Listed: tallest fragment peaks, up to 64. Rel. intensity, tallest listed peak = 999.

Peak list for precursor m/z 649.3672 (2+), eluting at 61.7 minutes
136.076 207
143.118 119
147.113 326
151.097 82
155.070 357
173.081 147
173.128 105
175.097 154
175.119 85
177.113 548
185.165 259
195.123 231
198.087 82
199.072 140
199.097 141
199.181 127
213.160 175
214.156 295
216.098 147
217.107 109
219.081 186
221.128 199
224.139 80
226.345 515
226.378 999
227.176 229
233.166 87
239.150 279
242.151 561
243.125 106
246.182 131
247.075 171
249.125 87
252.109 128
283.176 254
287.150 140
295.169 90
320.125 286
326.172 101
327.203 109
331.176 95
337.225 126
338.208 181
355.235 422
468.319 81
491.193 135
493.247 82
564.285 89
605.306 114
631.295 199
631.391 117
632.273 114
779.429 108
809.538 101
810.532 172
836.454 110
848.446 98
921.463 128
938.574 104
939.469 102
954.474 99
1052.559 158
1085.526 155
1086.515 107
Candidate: DMLQ(deam)HISLLVK
Confidence in the match: 0.55
Other contenders: other, probability 0.45
Measured neutral mass: 1296.720 Da
Interpreted peaks:
mz,ion
147.113,y(1)
219.081,a(2)
246.182,y(2)
247.075,b(2)
809.538,y(7)
921.463,b(8)-18
938.574,y(8)
939.469,b(8)
1052.559,b(9)

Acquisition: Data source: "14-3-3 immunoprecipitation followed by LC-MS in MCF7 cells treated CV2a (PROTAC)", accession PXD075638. The sample comes from Homo sapiens. The sample: strain: MCF7; material: cells; extract: pan-14-3-3 immunoprecipitation. Enzyme: trypsin. Spectra were acquired by HCD fragmentation; the instrument was Orbitrap Exploris 480.